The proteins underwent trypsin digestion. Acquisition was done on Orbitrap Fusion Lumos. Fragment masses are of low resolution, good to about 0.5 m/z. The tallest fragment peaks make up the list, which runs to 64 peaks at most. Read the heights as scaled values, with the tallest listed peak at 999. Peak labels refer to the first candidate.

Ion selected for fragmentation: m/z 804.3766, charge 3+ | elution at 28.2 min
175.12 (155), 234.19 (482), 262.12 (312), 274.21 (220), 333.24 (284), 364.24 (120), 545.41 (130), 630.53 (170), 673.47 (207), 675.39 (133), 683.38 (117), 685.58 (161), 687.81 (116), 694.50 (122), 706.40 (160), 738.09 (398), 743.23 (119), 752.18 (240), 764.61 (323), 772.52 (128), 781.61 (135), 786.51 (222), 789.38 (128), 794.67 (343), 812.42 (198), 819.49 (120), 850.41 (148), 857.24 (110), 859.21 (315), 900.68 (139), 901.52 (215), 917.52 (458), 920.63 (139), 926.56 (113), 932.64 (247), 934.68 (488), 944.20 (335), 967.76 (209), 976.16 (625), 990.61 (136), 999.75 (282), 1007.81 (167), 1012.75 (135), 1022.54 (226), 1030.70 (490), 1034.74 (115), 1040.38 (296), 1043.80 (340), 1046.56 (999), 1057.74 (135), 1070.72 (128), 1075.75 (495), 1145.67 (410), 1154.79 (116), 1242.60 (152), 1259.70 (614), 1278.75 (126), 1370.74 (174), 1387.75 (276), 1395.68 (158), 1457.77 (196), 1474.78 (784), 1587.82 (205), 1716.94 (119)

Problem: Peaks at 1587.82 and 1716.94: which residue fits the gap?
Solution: The residue matching the gap of 129.12 is glutamate (E), residue mass 129.04.

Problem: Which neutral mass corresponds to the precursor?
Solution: Mass (neutral) 2410.108 Da, computed as (m/z − 1.00728) × 3.

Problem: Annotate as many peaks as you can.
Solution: 175.12 y1; 545.41 y4; 673.47 y5; 917.52 y7; 1046.56 y8; 1145.67 y9; 1259.70 y10; 630.53 y10++; 1387.75 y11; 694.50 y11++; 1474.78 y12; 738.09 y12++; 1587.82 y13; 794.67 y13++; 1716.94 y14; 859.21 y14++; 932.64 y15++; 976.16 y16++; 1040.38 y17++; 1075.75 y18++; 262.12 b2; 333.24 b3; 683.38 b12++; 1370.74 y11-NH3; 685.58 y11-H2O++; 1457.77 y12-NH3; 234.19 a2

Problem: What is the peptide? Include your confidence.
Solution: NFAQSM(ox)ELSQNVEDEQELKR (0.99)